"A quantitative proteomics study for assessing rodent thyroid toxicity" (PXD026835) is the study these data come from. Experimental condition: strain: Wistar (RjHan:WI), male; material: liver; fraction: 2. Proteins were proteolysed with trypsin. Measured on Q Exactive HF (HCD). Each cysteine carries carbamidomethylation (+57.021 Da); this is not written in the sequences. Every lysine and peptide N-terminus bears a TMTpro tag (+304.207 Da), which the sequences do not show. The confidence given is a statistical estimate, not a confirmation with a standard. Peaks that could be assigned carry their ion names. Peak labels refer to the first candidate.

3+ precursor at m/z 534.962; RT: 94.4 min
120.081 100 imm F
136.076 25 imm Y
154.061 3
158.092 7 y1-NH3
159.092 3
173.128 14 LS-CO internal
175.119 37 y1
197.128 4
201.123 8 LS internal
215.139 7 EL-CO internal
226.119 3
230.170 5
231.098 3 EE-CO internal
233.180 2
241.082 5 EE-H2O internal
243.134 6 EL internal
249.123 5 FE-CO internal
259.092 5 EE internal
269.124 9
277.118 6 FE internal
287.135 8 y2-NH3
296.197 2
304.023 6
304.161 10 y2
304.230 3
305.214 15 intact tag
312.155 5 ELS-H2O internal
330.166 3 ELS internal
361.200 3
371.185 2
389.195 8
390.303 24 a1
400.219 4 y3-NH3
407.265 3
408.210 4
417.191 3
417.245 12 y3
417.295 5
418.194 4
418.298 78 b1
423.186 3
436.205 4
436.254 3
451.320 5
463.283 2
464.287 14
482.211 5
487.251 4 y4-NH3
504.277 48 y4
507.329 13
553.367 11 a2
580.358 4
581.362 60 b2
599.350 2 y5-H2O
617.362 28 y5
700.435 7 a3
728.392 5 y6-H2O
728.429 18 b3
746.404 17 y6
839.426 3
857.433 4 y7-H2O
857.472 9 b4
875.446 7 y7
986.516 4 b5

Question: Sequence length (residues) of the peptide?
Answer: It contains 10 residues.

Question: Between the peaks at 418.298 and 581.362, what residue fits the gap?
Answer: A residue mass of 163.063, that of tyrosine (Y), matches the observed gap of 163.064.

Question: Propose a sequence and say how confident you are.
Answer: {"LYFEELSLER": "confident"}

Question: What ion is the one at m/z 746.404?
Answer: m/z 746.404: y6, the last 6 residues (ELSLER), charge 1+.